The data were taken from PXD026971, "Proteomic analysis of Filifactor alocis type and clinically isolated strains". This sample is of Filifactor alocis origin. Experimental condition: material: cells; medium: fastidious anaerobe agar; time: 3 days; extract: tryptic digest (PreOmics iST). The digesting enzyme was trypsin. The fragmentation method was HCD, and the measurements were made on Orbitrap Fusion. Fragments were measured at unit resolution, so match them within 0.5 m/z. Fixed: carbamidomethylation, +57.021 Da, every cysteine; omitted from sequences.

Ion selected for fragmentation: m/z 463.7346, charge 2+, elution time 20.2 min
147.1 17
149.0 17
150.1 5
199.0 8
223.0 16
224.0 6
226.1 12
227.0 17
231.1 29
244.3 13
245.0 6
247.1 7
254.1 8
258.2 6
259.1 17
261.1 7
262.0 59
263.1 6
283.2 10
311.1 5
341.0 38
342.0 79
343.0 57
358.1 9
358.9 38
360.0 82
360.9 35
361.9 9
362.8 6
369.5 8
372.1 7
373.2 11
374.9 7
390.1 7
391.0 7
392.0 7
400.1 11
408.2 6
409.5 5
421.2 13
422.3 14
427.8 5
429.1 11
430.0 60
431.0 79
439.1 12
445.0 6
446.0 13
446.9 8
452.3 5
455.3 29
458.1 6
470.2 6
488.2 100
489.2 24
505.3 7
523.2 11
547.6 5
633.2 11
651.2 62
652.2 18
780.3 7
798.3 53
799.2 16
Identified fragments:
y4	488.2
y5	651.2
y2	262.0
y6	798.3
y4 iso1	489.2
y5 iso1	652.2
b2-NH3	259.1
y1	147.1
y6 iso1	799.2
b3-NH3	422.3
b3-H2O	421.2
b3	439.1
y5-H2O	633.2
y3-H2O	373.2
y3	391.0
b2-H2O	258.2
y4-H2O	470.2
Peptide: KFYPEDK [99%]
Modified residues: none | Chemical formula: C44H63N9O13 | Monoisotopic mass: 925.4545 Da | Mass error: +0.1 ppm | Bonds covered: 6 of 6 | From protein: Amidinotransferase (HMPREF0389_01354, D6GTB6) | Species: Filifactor alocis